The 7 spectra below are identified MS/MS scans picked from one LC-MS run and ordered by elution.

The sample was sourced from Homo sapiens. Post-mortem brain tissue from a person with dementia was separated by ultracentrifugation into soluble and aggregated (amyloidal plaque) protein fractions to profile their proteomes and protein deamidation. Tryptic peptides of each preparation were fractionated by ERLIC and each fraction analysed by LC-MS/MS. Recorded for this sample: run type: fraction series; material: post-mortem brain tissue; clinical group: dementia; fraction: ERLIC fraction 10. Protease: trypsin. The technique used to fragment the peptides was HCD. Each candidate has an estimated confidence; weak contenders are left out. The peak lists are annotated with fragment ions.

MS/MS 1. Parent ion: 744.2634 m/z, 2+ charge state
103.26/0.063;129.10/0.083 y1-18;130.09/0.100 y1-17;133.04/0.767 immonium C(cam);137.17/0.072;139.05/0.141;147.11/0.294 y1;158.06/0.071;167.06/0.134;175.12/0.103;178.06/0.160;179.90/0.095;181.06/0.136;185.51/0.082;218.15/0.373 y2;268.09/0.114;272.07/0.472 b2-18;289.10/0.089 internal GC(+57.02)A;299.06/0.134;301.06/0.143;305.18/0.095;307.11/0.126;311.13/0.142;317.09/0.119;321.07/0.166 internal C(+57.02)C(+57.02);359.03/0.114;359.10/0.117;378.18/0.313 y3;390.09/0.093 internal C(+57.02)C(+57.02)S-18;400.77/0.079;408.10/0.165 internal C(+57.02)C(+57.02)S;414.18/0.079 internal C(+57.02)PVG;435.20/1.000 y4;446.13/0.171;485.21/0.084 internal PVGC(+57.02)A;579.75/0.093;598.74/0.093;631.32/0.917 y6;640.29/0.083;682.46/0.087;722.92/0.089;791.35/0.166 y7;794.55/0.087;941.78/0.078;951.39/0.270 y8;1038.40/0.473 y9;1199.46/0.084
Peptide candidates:
1. (+42.01)-SC(+57.02)C(+57.02)SC(+57.02)C(+57.02)PVGC(+57.02)AK [secure]
PTMs: acetylation on the N-terminus, carbamidomethylation on C2, carbamidomethylation on C3, carbamidomethylation on C5, carbamidomethylation on C6 and carbamidomethylation on C10; Chemical formula: C54H90N18O21S5; Precursor error: -0.6 ppm; Share of listed intensity explained: 66%; Measured neutral mass: 1486.512 Da

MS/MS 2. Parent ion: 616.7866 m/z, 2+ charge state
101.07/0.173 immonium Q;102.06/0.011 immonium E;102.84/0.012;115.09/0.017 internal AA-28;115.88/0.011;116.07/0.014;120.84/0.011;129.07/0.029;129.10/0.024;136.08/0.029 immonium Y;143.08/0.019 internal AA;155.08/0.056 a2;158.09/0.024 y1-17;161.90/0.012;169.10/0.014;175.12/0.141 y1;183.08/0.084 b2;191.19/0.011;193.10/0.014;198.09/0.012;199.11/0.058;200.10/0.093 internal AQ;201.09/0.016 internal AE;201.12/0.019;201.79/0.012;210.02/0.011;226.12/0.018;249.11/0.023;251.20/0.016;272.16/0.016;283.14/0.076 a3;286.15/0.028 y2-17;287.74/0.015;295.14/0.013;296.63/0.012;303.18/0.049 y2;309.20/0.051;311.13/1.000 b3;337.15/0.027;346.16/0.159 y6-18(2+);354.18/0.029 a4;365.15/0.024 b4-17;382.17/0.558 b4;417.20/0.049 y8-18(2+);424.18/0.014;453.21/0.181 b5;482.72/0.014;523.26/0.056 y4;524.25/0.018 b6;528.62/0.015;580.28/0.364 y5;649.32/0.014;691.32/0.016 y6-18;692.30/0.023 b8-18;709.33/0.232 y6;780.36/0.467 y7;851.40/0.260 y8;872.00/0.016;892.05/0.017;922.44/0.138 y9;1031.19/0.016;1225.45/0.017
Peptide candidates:
1. (-17.03)-QAQAAAEGGYQR [secure]
PTMs: cyclisation to pyroglutamate on the N-terminus; Chemical formula: C51H77N17O19; Precursor error: +0.4 ppm; Share of listed intensity explained: 88%; Protein: Neurensin-1 (NRSN1, Q8IZ57); Measured neutral mass: 1231.559 Da

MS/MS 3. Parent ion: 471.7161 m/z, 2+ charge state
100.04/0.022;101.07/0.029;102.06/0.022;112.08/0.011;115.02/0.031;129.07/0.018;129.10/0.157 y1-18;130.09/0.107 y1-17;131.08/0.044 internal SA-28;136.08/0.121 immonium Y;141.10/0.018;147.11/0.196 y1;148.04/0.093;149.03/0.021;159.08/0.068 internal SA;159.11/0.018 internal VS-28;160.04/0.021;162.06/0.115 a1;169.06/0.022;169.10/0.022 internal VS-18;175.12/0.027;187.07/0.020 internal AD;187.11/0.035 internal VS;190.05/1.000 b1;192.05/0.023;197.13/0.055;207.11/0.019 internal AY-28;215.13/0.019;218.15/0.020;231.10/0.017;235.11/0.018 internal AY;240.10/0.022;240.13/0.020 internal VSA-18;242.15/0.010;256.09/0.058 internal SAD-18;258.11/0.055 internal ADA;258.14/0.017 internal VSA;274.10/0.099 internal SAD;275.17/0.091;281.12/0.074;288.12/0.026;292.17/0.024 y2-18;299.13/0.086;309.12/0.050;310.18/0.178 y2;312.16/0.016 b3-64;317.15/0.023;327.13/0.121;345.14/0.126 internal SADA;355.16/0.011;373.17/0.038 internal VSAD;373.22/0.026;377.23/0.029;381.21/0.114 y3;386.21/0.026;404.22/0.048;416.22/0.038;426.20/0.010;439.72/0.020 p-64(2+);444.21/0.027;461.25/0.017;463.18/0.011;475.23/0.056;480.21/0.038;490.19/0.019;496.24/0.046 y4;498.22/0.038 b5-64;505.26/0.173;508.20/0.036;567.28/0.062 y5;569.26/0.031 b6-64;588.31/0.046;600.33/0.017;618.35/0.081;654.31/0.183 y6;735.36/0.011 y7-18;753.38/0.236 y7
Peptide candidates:
1. (+42.01)-M(+15.99)VSADAYK [secure]
PTMs: acetylation on the N-terminus and oxidation on M1; Chemical formula: C40H63N9O15S; Precursor error: +1.3 ppm; Share of listed intensity explained: 66%; Protein: 2',3'-cyclic-nucleotide 3'-phosphodiesterase (CNP, P09543); Measured neutral mass: 941.418 Da

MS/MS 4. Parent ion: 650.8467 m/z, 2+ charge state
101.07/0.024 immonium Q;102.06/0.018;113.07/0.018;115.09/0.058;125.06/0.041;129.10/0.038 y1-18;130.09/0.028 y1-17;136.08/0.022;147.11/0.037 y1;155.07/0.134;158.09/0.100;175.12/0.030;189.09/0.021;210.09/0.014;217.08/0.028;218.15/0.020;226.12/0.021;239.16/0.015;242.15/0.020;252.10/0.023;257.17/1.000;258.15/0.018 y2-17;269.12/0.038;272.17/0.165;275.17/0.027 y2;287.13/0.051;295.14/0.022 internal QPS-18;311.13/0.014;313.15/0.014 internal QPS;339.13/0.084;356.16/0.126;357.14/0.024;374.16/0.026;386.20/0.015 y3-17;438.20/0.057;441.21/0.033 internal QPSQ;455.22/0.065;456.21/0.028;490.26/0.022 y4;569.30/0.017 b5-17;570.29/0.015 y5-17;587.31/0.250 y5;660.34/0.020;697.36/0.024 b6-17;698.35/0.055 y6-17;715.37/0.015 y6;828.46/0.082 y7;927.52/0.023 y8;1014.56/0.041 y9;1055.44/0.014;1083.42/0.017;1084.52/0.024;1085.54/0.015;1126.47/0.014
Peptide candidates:
1. (+43.01)-SRSVLQPSQQK [probable]
PTMs: carbamylation on the N-terminus; Chemical formula: C53H93N19O19; Precursor error: -8.2 ppm; Share of listed intensity explained: 25%; Protein: Nck-associated protein 1 (NCKAP1, Q9Y2A7); Measured neutral mass: 1299.679 Da

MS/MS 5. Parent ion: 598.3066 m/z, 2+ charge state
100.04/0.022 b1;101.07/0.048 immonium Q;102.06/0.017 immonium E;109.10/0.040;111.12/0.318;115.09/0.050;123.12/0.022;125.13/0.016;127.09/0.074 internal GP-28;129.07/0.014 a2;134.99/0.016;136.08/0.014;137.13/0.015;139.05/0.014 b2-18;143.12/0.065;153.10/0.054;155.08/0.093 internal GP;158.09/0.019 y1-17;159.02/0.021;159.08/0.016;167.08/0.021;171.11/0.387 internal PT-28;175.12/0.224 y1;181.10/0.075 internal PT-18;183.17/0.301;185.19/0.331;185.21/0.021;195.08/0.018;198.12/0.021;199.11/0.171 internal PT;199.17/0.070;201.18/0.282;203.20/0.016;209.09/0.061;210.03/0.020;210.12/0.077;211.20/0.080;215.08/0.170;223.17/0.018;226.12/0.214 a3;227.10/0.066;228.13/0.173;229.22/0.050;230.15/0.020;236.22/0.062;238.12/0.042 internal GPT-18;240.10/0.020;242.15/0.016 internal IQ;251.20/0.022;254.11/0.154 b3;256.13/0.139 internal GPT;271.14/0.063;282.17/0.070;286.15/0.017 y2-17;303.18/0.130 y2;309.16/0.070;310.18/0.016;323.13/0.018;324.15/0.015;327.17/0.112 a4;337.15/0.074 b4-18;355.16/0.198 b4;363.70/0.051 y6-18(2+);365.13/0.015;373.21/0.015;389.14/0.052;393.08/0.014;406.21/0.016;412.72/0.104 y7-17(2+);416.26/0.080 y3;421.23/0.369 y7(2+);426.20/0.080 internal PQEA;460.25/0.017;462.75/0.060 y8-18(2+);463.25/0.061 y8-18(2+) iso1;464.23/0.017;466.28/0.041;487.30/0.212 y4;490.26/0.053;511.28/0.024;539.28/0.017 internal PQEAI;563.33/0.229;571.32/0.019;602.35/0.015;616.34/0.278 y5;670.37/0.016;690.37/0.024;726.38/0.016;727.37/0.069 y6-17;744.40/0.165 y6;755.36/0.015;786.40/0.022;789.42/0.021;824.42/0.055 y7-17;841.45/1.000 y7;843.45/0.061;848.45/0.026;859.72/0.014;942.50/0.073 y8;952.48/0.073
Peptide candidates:
1. (+42.01)-GGPTPQEAIQR [secure]
PTMs: acetylation on the N-terminus; Chemical formula: C50H82N16O18; Precursor error: -0.5 ppm; Share of listed intensity explained: 58%; Protein: Charged multivesicular body protein 4b (CHMP4B, Q9H444); Measured neutral mass: 1194.599 Da

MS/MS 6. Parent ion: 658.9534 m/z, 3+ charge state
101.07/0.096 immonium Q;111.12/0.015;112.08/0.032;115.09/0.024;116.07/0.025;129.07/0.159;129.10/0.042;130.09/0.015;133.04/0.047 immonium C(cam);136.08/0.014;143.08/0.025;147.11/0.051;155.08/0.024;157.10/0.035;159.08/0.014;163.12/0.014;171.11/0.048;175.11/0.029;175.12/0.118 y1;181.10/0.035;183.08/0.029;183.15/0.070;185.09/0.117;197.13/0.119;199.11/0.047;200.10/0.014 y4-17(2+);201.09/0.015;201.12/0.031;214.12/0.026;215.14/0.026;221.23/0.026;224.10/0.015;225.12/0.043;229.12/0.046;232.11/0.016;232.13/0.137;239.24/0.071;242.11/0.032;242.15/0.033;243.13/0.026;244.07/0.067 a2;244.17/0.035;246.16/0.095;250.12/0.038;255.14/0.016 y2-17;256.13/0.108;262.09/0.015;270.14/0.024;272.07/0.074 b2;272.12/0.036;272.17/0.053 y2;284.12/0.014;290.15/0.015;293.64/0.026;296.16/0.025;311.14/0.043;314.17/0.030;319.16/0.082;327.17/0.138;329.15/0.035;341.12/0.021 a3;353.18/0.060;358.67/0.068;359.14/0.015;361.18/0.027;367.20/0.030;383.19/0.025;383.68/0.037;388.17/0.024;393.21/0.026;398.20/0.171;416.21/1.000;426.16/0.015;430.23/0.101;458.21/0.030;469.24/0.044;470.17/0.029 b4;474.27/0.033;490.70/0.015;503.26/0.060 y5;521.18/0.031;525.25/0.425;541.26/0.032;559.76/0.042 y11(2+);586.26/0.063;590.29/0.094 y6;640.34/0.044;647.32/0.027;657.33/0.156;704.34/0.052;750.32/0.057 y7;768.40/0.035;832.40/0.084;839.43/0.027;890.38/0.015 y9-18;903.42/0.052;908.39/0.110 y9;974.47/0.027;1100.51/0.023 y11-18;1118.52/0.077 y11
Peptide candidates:
1. (-17.03)-QC(+57.02)PTC(+57.02)VQPLGTC(+57.02)SSGSPR [probable]
PTMs: cyclisation to pyroglutamate on the N-terminus, carbamidomethylation on C2, carbamidomethylation on C5 and carbamidomethylation on C12; Chemical formula: C78H127N25O29S3; Precursor error: -0.5 ppm; Share of listed intensity explained: 17%; Protein: CD177 antigen (CD177, Q8N6Q3); Measured neutral mass: 1973.838 Da

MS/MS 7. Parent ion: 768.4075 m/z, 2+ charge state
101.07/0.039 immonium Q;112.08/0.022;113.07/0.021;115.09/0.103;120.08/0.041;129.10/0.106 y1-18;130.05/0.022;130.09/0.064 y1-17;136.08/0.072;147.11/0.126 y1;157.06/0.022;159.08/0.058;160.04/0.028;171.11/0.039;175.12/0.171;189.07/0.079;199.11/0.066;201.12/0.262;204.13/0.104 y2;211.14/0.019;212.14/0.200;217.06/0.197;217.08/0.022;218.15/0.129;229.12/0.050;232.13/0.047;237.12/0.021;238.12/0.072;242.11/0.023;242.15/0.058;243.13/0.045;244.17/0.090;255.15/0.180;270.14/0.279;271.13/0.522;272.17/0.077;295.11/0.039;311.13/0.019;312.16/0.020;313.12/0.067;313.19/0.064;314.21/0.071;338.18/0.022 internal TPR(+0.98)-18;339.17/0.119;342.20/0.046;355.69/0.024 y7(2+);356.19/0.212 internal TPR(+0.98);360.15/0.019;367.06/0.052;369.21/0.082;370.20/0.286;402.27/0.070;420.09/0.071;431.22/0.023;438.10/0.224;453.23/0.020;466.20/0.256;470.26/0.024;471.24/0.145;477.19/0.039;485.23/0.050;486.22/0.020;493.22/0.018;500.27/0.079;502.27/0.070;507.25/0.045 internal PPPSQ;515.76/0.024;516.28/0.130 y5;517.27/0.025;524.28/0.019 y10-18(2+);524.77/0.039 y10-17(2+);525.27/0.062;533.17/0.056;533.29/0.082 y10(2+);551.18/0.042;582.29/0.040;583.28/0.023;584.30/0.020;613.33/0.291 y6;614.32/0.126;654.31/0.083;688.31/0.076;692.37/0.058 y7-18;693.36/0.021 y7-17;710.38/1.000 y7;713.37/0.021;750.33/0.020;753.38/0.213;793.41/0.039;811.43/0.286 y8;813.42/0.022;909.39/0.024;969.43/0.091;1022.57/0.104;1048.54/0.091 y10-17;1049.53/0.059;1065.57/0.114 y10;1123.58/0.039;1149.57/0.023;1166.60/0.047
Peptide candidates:
1. (+43.01)-NIVTPR(+0.98)TPPPSQGK [probable]
PTMs: carbamylation on the N-terminus and citrullination on R6; Chemical formula: C66H110N20O22; Precursor error: -6.4 ppm; Share of listed intensity explained: 31%; Protein: Myelin basic protein (MBP, P02686); Measured neutral mass: 1534.800 Da